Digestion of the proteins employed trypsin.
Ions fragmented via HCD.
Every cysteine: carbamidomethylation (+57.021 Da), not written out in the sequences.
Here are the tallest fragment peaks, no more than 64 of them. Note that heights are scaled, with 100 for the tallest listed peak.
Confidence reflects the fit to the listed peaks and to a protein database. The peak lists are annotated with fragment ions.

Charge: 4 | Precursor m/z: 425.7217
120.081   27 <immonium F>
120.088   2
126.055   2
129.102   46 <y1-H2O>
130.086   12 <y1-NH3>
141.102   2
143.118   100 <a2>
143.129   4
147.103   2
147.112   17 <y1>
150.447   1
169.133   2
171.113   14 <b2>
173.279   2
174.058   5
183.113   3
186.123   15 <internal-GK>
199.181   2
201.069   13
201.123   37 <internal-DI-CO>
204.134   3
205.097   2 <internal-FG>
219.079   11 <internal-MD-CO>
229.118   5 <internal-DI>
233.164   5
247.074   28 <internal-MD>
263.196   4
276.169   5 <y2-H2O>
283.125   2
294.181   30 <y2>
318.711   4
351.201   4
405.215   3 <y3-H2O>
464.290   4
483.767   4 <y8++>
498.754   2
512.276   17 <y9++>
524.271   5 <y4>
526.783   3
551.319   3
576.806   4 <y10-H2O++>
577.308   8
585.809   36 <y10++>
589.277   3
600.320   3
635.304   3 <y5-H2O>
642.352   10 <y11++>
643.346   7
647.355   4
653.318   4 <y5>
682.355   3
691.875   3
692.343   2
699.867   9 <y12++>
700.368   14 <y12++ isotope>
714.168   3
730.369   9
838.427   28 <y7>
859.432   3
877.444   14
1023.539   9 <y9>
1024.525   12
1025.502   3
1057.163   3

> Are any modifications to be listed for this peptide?
The answer is no.

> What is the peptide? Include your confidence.
GLMDIFGKGKETEFK (99%)